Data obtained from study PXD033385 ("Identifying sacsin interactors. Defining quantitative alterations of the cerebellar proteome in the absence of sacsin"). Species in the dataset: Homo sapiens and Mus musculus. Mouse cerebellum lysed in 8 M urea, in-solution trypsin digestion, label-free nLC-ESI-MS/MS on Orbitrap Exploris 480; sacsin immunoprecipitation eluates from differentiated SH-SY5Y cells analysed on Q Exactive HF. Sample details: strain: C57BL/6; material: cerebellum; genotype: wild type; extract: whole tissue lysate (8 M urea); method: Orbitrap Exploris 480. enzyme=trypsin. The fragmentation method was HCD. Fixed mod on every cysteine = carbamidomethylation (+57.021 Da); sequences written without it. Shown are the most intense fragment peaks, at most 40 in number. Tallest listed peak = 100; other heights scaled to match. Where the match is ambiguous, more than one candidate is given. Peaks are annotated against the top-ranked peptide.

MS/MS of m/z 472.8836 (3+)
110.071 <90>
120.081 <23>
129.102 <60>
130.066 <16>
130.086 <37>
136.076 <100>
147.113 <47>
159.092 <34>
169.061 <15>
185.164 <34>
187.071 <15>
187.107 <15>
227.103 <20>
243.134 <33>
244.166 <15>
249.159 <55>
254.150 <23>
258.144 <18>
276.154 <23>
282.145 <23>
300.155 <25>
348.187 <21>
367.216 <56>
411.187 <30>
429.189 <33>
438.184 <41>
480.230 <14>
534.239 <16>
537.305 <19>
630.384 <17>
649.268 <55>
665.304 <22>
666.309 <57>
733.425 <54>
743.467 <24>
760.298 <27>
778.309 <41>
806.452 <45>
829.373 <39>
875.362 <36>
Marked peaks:
y1+: 147.113
y2+: 276.154
y4+: 534.239
y5+: 649.268
y6+: 778.309
y7+: 875.362
y7++: 438.184
b2+: 187.071
b3+: 300.155
y1-H2O+: 129.102
y1-NH3+: 130.086
y2-H2O+: 258.144
y2-NH3++: 130.066
y6-H2O+: 760.298
b2-H2O+: 169.061
b3-H2O+: 282.145
b4-H2O+: 411.187
Top hit: EGLELPEDEEEK (confident)
Modifications: none | Mass error: -1.0 ppm | Intensity explained: 38% | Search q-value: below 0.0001 | Stretches of unproven order: E1-G2, E4-L5